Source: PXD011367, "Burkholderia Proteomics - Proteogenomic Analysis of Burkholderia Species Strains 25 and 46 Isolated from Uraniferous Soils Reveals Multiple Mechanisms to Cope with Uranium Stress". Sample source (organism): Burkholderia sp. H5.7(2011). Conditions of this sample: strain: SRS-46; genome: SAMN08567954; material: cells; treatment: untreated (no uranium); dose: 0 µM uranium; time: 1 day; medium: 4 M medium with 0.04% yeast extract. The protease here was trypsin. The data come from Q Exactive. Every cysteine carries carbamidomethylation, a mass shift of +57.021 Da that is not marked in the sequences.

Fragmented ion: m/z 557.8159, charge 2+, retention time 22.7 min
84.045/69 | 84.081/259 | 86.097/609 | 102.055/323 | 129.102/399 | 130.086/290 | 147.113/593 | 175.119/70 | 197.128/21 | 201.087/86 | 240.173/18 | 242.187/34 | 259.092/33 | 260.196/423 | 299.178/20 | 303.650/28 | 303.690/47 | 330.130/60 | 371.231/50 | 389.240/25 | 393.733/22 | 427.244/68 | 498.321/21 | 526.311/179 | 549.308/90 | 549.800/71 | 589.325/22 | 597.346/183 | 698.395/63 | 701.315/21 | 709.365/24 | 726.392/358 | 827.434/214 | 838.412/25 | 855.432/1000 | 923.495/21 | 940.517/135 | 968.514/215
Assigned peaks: 147.113: y1 +K; 260.196: y2 +I; 389.240: y3 +E; 589.325: y5 +AE; 427.244: b4; 526.311: b5 +V; 597.346: b6 +A; 299.178: b6++; 726.392: b7 +E; 855.432: b8 +E; 968.514: b9 +I; 129.102: y1-H2O; 130.086: y1-NH3; 242.187: y2-H2O; 371.231: y3-H2O; 940.517: y9-H2O; 709.365: b7-NH3; 838.412: b8-NH3; 698.395: a7; 827.434: a8; 549.308: parent-NH3++; 201.087: AE internal; 259.092: EE internal; 330.130: AEE internal; 84.045: imm E-H2O; 84.081: imm K-NH3; 86.097: imm L/I; 102.055: imm E
Best candidate: RAQAVAEEIK
Reliability: very high, 99%
Mods: none
Theoretical neutral mass: 1113.6142 Da
Error: +2.7 ppm
Intensity explained: 94%
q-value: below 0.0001
Measured neutral mass: 1113.617 Da
Order not shown by the fragments: R1-A4